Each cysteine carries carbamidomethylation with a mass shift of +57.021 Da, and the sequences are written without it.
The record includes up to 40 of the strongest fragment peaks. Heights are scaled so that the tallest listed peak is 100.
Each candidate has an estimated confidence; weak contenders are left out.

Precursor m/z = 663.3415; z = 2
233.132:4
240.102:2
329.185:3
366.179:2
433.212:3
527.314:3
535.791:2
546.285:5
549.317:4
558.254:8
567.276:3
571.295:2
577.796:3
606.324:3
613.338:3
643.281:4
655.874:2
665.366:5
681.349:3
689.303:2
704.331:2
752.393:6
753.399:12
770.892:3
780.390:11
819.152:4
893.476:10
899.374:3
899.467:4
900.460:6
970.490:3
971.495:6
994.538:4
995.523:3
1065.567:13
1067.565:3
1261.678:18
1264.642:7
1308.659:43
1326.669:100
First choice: M[+15.9949]LATLFK[+86.0368]DER
Confidence: very weak, 35%
Measured neutral mass: 1324.668 Da
Labelled peaks: 233.132 [a2], 433.212 [b4], 567.276 [b9-H2O 2+], 780.390 [y5], 893.476 [y6], 994.538 [y7], 1065.567 [y8]

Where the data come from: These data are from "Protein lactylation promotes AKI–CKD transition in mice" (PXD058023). Organism(s): Mus musculus. The proteins underwent trypsin digestion. The instrument used was timsTOF Pro. Processing: isotope clusters collapsed and converted to charge 1; other peaks left as measured.